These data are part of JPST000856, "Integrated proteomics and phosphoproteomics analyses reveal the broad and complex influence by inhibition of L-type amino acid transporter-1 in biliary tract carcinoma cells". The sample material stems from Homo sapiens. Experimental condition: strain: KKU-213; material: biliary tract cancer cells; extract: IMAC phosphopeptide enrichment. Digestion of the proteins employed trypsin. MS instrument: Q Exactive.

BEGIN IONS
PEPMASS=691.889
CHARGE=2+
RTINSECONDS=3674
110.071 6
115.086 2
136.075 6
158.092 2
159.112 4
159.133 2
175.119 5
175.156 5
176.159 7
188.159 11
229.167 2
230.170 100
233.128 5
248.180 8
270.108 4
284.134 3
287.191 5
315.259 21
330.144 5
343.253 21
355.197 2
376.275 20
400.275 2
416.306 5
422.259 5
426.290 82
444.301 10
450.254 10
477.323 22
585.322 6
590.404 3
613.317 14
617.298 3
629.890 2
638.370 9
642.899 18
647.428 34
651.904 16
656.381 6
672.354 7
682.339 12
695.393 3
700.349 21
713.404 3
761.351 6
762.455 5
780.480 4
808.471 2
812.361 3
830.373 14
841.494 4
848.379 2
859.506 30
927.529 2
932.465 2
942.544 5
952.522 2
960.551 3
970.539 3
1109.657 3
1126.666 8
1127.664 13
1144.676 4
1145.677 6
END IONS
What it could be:
#1 [TMT6plex]-IT[Phospho]PDGITK[TMT6plex]: 0.99
Calculated monoisotopic mass: 1381.7624 Da
Matched intensity: 58%
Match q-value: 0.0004
Protein match: Ubiquitin carboxyl-terminal hydrolase 10 (USP10, Q14694)
Measured neutral mass: 1381.763 Da
Order not fixed by the main ion series: none
Peaks accounted for: 230.170 [tag ion] | 270.108 [internal PDG] | 315.259 [a1] | 343.253 [b1] | 376.275 [y1] | 426.290 [b2-H3PO4] | 477.323 [y2] | 590.404 [y3] | 638.370 [b4-H3PO4] | 642.899 [parent-H3PO4(2+)] | 647.428 [y4] | 695.393 [b5-H3PO4] | 762.455 [y5] | 808.471 [b6-H3PO4] | 841.494 [y6-H2O] | 859.506 [y6] | 942.544 [y7-H3PO4]